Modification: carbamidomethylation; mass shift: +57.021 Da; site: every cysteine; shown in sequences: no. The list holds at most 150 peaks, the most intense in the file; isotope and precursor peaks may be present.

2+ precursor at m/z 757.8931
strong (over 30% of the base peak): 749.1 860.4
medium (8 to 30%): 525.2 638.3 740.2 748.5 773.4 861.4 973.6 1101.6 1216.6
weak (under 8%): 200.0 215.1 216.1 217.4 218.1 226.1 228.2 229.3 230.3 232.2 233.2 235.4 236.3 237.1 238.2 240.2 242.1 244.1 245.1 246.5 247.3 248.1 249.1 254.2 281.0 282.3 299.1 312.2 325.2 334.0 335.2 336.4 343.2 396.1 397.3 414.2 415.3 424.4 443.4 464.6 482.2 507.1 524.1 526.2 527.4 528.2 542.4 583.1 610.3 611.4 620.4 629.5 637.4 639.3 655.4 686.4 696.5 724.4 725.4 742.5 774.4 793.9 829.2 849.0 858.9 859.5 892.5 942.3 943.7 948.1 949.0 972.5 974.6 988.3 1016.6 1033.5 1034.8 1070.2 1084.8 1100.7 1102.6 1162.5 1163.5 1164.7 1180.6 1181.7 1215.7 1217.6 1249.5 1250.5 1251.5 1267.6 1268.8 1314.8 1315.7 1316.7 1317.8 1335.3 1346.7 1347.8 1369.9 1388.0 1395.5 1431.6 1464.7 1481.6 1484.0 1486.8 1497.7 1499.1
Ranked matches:
1. QAVDQISSGFFSPK[Label:2H(4)] - confident
Molecular formula: C68H99[2H]4N17O22
Explained intensity: 72%
Bond coverage: 11 of 13
From protein: Glycogen phosphorylase, brain form (PYGB, P11216)
Order not shown by the fragments: Q1-A2, P13-K14
Assignments:
ion	m/z
y2	248.1
b3	299.1
y3	335.2
b4-H2O	396.1
b4	414.2
b4 iso1	415.3
y4	482.2
b5-NH3	525.2
b5-NH3 iso1	526.2
y5	629.5
b6-H2O	637.4
b6-NH3	638.3
b6-NH3 iso1	639.3
b6	655.4
y6	686.4
b7-H2O	724.4
b7-NH3	725.4
b7	742.5
p-H2O++	749.1
y7	773.4
y7 iso1	774.4
y8	860.4
y8 iso1	861.4
y9	973.6
y9 iso1	974.6
b10-NH3	1016.6
y10	1101.6
y10 iso1	1102.6
b11-NH3	1163.5
b11-NH3 iso1	1164.7
b11	1180.6
b11 iso1	1181.7
y11	1216.6
y11 iso1	1217.6
b12-H2O	1249.5
b12-NH3	1250.5
b12-NH3 iso1	1251.5
b12	1267.6
y12	1315.7
y12 iso1	1316.7

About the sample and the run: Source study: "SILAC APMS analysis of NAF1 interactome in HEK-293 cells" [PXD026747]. The sample was sourced from Homo sapiens. Recorded for this sample: strain: Flp-In T-REx 293; material: cells; time: 3 h induction. Proteins were cut into peptides with trypsin. Instrument used: LTQ Orbitrap Elite. Fragment m/z values are accurate only to about 0.5.